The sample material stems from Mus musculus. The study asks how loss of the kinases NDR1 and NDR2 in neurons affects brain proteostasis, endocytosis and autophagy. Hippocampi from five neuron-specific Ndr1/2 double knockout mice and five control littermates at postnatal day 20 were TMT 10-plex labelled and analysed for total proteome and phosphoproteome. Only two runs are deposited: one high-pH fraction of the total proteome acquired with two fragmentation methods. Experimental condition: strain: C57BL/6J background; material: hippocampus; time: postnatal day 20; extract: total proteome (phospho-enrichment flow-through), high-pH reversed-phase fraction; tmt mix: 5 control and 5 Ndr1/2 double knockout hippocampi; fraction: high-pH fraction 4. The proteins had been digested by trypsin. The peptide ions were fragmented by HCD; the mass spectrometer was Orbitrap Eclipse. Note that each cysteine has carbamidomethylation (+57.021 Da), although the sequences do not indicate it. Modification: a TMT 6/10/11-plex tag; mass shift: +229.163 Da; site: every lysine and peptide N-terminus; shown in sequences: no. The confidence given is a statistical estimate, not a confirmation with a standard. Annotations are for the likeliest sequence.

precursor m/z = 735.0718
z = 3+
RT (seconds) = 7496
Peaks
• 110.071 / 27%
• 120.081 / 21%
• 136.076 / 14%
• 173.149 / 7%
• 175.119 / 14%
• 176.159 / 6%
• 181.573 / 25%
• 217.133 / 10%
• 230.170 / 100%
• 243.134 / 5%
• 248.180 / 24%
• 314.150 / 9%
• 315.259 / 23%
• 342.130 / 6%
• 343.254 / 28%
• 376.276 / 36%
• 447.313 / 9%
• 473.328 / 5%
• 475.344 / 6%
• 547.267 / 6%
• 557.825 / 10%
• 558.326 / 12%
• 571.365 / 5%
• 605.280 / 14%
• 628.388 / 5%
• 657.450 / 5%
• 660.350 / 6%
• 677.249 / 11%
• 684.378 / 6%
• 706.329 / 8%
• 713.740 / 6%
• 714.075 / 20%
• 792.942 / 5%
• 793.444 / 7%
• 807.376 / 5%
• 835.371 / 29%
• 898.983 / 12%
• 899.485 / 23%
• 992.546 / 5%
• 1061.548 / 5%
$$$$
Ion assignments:
mz,ion
230.170,tag ion
315.259,a1
343.254,b1
376.276,y1
447.313,y2
684.378,b4
713.740,parent-CH4SO 3+
ID: IPDEIIDM[+15.9949]VREEAAK
Match probability: 0.90
Mods: oxidation on M8; Elemental formula: C90[13C]8H165N21[15N]2O31S; Theoretical neutral mass: 2202.1972 Da; Precursor mass error: -1.6 ppm; Share of listed intensity explained: 36%; Bond coverage: 4 of 14; From protein: U6 snRNA-associated Sm-like protein LSm4 (Lsm4, Q9QXA5); Protein positions: 71-85; Neutral mass: 2202.194 Da; Stretches of unproven order: P2-E4, I5-A13